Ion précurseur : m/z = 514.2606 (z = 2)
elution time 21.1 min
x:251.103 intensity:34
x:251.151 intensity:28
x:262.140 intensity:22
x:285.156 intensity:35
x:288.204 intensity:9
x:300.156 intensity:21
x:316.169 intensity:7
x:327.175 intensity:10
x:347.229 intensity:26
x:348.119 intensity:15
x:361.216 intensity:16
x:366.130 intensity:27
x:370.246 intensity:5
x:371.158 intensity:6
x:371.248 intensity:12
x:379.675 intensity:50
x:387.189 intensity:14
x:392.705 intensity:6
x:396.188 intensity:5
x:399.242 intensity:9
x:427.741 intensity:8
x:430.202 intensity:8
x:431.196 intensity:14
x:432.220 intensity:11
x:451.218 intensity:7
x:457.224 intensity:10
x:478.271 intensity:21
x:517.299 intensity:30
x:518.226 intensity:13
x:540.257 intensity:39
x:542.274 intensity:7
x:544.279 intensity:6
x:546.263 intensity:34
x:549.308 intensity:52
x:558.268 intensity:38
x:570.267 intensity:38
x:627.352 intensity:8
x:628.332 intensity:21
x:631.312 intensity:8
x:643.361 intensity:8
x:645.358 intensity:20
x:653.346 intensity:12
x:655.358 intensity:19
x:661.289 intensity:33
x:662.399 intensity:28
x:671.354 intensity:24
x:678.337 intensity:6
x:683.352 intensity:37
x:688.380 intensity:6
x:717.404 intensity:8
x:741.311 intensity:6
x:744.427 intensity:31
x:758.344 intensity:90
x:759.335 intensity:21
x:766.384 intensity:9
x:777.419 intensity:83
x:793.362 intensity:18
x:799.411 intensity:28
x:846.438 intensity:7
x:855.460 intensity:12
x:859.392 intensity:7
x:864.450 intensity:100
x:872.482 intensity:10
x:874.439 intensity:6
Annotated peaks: 251.103 b2, 300.156 int DIA, 316.169 int IAM, 347.229 y3, 348.119 b3-H2O, 366.130 b3, 387.189 int SDIA, 431.196 int DIAM, 478.271 y4, 549.308 y5, 777.419 y7, 846.438 y8-H2O, 864.450 y8
Proposed sequence: YSDIAMLSK (prob. 99%)
Mods: none
Calculated monoisotopic mass: 1026.5056 Da
Precursor mass error: +1.0 ppm
Share of listed intensity explained: 31%
Cleavages seen: 6 of 8
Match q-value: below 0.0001
Measured neutral mass: 1026.507 Da
Stretches of unproven order: L7-K9

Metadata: Source organism: Myxococcus xanthus DK 1622. Experimental condition: strain: DK1622 background; material: cells. Digestion protease: trypsin. Acquired on Orbitrap Exploris 480 with HCD.